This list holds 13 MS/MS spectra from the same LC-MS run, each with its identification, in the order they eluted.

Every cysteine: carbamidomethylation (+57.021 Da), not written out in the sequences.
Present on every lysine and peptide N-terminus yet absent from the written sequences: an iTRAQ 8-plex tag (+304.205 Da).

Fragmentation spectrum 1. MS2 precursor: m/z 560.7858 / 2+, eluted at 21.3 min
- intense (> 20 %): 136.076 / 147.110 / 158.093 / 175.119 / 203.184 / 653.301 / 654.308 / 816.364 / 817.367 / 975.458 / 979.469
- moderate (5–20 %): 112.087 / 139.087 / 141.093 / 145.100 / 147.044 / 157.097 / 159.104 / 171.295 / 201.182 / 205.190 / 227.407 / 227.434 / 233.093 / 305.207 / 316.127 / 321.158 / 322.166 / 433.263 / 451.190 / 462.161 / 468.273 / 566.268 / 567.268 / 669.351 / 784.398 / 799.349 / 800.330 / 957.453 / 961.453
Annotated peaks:
112.09 imm(R-NH3)
136.08 imm(Y)
158.09 y1-NH3
175.12 y1
316.13 SGGN internal
321.16 y2-NH3
468.27 b1
566.27 y5
653.30 y6
669.35 b4
Call: YSGGNYR (prob. 95%)
Modified residues: only the fixed ones | Calculated monoisotopic mass: 1119.5616 Da | Explained intensity: 30% | Backbone bonds with an ion: 4 of 6 | Order not fixed by the main ion series: N5-Y6

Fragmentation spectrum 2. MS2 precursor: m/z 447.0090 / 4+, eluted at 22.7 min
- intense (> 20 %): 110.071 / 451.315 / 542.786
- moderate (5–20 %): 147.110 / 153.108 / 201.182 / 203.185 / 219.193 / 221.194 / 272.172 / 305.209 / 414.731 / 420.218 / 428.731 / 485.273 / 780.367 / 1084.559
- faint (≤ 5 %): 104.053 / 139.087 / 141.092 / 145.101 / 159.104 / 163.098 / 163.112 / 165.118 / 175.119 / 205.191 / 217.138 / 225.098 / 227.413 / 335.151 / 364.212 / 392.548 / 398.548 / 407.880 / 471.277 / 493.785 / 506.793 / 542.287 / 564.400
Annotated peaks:
110.07 imm(H)
305.21 tag ion
364.21 b3²⁺
407.88 b7³⁺
420.22 b4-NH3²⁺
428.73 b4²⁺
451.32 y1
485.27 b5²⁺
542.79 b6²⁺
564.40 y2
1084.56 b6
Call: HREELDHLK (prob. 99%)
Modified residues: only the fixed ones | Calculated monoisotopic mass: 1784.0154 Da | Explained intensity: 61% | Backbone bonds with an ion: 6 of 8 | Order not fixed by the main ion series: H1-E3

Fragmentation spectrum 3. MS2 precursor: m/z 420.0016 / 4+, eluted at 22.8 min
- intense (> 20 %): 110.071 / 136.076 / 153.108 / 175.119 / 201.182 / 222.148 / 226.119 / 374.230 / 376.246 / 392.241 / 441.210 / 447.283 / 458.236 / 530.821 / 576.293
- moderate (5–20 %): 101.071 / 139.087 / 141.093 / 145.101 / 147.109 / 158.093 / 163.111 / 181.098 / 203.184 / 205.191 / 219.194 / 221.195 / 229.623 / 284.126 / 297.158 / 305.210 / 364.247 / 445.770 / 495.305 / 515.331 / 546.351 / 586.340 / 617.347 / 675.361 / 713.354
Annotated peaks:
101.07 imm(Q)
158.09 y1-NH3
175.12 y1
181.10 y3²⁺
229.62 y4²⁺
284.13 PGE internal
297.16 PQA internal
305.21 tag ion
364.25 a1
392.24 b1
441.21 y4-NH3
445.77 y5²⁺
458.24 y4
495.31 y6²⁺
530.82 y7²⁺
586.34 y8-NH3²⁺
617.35 b3
Call: SPQAVKPGER (prob. 99%)
Modified residues: only the fixed ones | Calculated monoisotopic mass: 1675.9831 Da | Explained intensity: 40% | Backbone bonds with an ion: 7 of 9 | Order not fixed by the main ion series: P2-Q3, G8-E9

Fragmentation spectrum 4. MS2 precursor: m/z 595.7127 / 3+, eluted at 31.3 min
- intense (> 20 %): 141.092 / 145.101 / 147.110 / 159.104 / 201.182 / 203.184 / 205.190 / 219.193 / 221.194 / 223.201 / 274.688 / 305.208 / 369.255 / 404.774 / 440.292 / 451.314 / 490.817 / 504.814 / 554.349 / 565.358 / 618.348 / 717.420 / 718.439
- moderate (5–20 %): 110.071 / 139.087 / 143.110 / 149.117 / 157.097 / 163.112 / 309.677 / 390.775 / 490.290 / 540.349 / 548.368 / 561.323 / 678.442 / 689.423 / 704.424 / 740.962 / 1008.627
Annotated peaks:
305.21 tag ion
369.26 b1²⁺
404.77 b2²⁺
440.29 b3²⁺
451.31 y1
504.81 b4²⁺
554.35 b5²⁺
565.36 y2
678.44 y3
1008.63 b4
Call: KAAEVLNK (prob. 99%)
Modified residues: only the fixed ones | Calculated monoisotopic mass: 1784.1288 Da | Explained intensity: 32% | Backbone bonds with an ion: 7 of 7 | Order not fixed by the main ion series: none

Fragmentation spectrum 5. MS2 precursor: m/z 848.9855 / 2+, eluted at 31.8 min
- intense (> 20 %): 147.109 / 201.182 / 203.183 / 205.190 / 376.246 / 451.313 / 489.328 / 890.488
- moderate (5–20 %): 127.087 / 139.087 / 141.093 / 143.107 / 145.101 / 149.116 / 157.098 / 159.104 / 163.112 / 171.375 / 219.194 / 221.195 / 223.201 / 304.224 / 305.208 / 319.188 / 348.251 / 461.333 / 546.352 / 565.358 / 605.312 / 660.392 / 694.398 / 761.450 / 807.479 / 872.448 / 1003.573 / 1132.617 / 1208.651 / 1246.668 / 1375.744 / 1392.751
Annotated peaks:
305.21 tag ion
348.25 a1
376.25 b1
451.31 y1
461.33 a2
489.33 b2
546.35 b3
565.36 y2
660.39 b4
694.40 y3
761.45 b5
807.48 y4
890.49 b6
1003.57 b7
1132.62 b8
1208.65 y8
1246.67 b9
Call: AIGNTELENK (prob. 99%)
Modified residues: only the fixed ones | Calculated monoisotopic mass: 1695.9617 Da | Explained intensity: 47% | Backbone bonds with an ion: 9 of 9 | Order not fixed by the main ion series: none

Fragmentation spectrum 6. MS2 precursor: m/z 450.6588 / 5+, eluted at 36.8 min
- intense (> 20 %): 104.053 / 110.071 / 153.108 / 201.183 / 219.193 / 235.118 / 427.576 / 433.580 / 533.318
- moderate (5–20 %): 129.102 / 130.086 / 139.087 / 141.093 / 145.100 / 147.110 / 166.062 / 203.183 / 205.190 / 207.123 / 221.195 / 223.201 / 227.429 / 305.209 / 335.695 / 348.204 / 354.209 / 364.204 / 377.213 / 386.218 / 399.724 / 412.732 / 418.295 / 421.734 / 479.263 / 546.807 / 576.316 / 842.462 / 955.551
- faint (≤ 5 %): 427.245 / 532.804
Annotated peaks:
104.05 imm(M)
110.07 imm(H)
207.12 HP-CO internal
235.12 HP internal
305.21 tag ion
335.70 b3²⁺
348.20 IHP internal
354.21 y6³⁺
377.21 b4-H2O²⁺
386.22 b4²⁺
412.73 b5-H2O²⁺
418.30 b1
421.73 b5²⁺
479.26 HLLD internal
533.32 b2
546.81 b7²⁺
576.32 PHLLD internal
842.46 b5
955.55 b6
Call: IDHTAIHPHLLDMK (prob. 99%)
Modified residues: only the fixed ones | Calculated monoisotopic mass: 2248.2612 Da | Explained intensity: 53% | Backbone bonds with an ion: 8 of 13 | Order not fixed by the main ion series: H9-K14

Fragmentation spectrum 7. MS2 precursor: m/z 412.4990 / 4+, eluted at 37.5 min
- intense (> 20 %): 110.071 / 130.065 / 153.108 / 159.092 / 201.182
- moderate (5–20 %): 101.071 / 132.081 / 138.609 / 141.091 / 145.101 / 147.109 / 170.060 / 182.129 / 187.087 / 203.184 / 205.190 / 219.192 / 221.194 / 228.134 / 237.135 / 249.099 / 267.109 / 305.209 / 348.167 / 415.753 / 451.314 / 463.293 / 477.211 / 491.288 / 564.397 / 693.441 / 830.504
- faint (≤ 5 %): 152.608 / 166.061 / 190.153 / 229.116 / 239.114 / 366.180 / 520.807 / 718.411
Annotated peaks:
101.07 imm(Q)
110.07 imm(H)
159.09 imm(W)
305.21 tag ion
415.75 y4²⁺
451.31 y1
463.29 a1
491.29 b1
520.81 y6-NH3²⁺
564.40 y2
693.44 y3
718.41 b3
830.50 y4
Call: WVQVHELK (prob. 99%)
Modified residues: only the fixed ones | Calculated monoisotopic mass: 1645.9765 Da | Explained intensity: 42% | Backbone bonds with an ion: 6 of 7 | Order not fixed by the main ion series: V2-Q3

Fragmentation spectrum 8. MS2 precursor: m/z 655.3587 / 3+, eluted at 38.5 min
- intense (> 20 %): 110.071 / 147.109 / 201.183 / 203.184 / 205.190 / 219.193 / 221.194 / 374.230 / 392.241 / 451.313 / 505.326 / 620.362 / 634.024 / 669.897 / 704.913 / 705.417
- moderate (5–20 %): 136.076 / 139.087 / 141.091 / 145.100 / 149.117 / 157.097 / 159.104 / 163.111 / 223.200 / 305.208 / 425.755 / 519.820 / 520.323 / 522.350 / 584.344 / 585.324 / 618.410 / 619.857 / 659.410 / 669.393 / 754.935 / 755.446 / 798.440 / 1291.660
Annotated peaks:
392.24 b1
425.76 y4²⁺
451.31 y1
505.33 b2
618.41 b3
634.02 parent-CH4SO³⁺
Call: SIISM[Oxidation]FDRENK (prob. 90%)
Modified residues: oxidation on M5 | Calculated monoisotopic mass: 1963.0658 Da | Explained intensity: 14% | Backbone bonds with an ion: 5 of 10 | Order not fixed by the main ion series: S4-D7, R8-N10

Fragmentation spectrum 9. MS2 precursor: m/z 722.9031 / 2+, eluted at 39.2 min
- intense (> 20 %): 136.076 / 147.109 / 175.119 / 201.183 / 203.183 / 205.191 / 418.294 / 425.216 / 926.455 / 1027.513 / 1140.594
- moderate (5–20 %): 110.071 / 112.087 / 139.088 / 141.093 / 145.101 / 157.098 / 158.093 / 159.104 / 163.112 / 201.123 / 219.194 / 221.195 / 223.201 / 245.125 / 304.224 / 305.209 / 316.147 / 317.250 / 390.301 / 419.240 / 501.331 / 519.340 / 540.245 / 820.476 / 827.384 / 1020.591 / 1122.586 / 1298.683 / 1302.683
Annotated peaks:
112.09 imm(R-NH3)
136.08 imm(Y)
158.09 y1-NH3
175.12 y1
201.12 TV internal
245.13 y2-NH3
390.30 a1
418.29 b1
425.22 y3
501.33 b2-H2O
519.34 b2
540.25 y4
827.38 y7
926.46 y8
1020.59 b7
1027.51 y9
Call: LTVSSLDYSR (prob. 99%)
Modified residues: only the fixed ones | Calculated monoisotopic mass: 1443.7876 Da | Explained intensity: 46% | Backbone bonds with an ion: 6 of 9 | Order not fixed by the main ion series: S4-L6, Y8-S9

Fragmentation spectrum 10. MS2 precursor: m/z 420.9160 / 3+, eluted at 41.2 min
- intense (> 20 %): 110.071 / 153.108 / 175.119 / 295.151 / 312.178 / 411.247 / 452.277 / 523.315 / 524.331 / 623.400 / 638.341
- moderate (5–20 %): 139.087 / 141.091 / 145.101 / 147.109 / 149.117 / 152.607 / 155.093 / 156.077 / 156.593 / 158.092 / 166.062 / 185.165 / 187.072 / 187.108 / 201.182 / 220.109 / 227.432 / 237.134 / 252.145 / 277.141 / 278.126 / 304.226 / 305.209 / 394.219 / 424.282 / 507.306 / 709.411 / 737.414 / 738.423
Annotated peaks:
110.07 imm(H)
156.59 y2²⁺
158.09 y1-NH3
175.12 y1
187.07 AD internal
237.13 VH internal
295.15 y2-NH3
312.18 y2
394.22 y3-NH3
411.25 y3
424.28 a1
452.28 b1
507.31 y4-NH3
523.32 b2
524.33 y4
623.40 y5
638.34 b3
737.41 b4
738.42 y6
Call: FADVLVHR (prob. 99%)
Modified residues: only the fixed ones | Calculated monoisotopic mass: 1259.7293 Da | Explained intensity: 71% | Backbone bonds with an ion: 7 of 7 | Order not fixed by the main ion series: none

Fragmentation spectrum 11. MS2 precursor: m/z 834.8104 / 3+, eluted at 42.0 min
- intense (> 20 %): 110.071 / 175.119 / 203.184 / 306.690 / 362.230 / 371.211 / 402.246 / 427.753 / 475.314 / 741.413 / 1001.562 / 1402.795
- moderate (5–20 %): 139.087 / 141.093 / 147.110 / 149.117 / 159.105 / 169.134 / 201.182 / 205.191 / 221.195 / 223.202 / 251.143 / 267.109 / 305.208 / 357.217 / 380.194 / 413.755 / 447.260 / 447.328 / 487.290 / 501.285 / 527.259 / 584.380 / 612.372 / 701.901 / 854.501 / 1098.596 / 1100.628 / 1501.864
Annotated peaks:
110.07 imm(H)
175.12 y1
267.11 HE internal
305.21 tag ion
306.69 b3²⁺
362.23 b1
371.21 b4²⁺
402.25 y3
427.75 b5²⁺
447.33 a2
475.31 b2
501.29 b6²⁺
527.26 HELF internal
584.38 a3
612.37 b3
701.90 y9²⁺
741.41 b4
854.50 b5
1001.56 b6
1100.63 b7
1402.80 y9
1501.86 y10
Call: GIHELFVPENKLDQVR (prob. 99%)
Modified residues: only the fixed ones | Calculated monoisotopic mass: 2501.4216 Da | Explained intensity: 73% | Backbone bonds with an ion: 9 of 15 | Order not fixed by the main ion series: P8-D13, Q14-V15

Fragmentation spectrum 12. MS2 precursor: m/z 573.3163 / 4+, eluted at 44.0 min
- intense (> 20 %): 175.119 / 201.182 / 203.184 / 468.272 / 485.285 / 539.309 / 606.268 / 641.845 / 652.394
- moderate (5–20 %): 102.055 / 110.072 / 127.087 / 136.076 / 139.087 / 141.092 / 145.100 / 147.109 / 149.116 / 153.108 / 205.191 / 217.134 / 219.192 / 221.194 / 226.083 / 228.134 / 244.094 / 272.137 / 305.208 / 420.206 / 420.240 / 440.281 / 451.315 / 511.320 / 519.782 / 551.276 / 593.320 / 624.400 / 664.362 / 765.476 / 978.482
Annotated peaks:
102.06 imm(E)
136.08 imm(Y)
175.12 y1
226.08 NE-H2O internal
228.13 LN internal
244.09 NE internal
272.14 y2-NH3
305.21 tag ion
420.21 y3
440.28 a1
468.27 b1
511.32 a2
519.78 y6²⁺
539.31 b2
593.32 y7²⁺
606.27 y5
624.40 a3
641.85 y8²⁺
652.39 b3
765.48 b4
Call: YAILNEPFKGEMNR (prob. 99%)
Modified residues: only the fixed ones | Calculated monoisotopic mass: 2289.2401 Da | Explained intensity: 66% | Backbone bonds with an ion: 10 of 13 | Order not fixed by the main ion series: N5-E6, G10-E11, M12-N13

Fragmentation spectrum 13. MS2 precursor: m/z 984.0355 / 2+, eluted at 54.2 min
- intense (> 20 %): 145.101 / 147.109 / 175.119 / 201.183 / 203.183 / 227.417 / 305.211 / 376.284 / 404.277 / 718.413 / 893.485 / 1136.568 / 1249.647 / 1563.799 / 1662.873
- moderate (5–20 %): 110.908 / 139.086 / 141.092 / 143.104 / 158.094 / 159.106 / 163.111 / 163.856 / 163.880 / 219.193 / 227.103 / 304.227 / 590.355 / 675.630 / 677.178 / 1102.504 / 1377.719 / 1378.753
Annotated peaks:
158.09 y1-NH3
175.12 y1
305.21 tag ion
376.28 a1
404.28 b1
590.36 b2
718.41 b3
893.49 y8
1136.57 y10
1249.65 y11
1377.72 y12
1563.80 y13
Call: VWQLQDLSFQTAAR (prob. 90%)
Modified residues: only the fixed ones | Calculated monoisotopic mass: 1966.0579 Da | Explained intensity: 54% | Backbone bonds with an ion: 6 of 13 | Order not fixed by the main ion series: Q5-D6, L7-A13

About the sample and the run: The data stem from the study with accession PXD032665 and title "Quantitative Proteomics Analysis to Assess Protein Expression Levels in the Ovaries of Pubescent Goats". Taxon: Capra hircus. Recorded for this sample: strain: Anhui white goat; material: ovary; itraq mix: prepubertal and pubertal ovaries. The proteins had been digested by trypsin. Source instrument: Q Exactive HF.